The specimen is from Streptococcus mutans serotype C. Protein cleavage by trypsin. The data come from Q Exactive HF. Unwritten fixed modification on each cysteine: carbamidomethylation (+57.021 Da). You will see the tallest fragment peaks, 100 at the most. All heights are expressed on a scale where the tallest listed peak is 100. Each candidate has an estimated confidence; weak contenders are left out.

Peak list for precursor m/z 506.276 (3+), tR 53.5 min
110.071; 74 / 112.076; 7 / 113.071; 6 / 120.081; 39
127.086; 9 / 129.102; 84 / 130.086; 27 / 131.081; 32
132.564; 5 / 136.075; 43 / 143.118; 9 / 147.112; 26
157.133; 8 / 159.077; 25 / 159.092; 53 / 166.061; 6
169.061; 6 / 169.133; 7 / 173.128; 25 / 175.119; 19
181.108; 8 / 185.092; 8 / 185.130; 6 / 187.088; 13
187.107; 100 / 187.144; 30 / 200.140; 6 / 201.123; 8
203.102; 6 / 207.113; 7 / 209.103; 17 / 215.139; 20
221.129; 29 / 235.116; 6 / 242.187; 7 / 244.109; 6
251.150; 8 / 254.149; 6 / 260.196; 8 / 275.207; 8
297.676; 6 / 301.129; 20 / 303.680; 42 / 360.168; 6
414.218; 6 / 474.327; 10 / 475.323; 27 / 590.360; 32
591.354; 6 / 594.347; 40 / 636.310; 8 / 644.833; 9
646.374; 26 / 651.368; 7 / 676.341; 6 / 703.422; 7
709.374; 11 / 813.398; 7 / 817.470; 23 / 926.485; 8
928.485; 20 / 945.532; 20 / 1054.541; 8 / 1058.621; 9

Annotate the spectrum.
147.112 [y1], 275.207 [y2], 475.323 [y4], 590.360 [y5], 703.422 [y6], 817.470 [y7], 945.532 [y8], 1058.621 [y9], 651.368 [y11^2], 159.077 [b2], 129.102 [y1-H2O], 130.086 [y1-NH3], 131.081 [a2], 301.129 [int GGW], 159.092 [Imm-W]

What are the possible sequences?
  ASGGWLQNLN[+0.9840]SLKK 98%

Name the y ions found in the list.
y1, y2, y4, y5, y6, y7, y8, y9 and y11.

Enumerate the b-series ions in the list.
b2.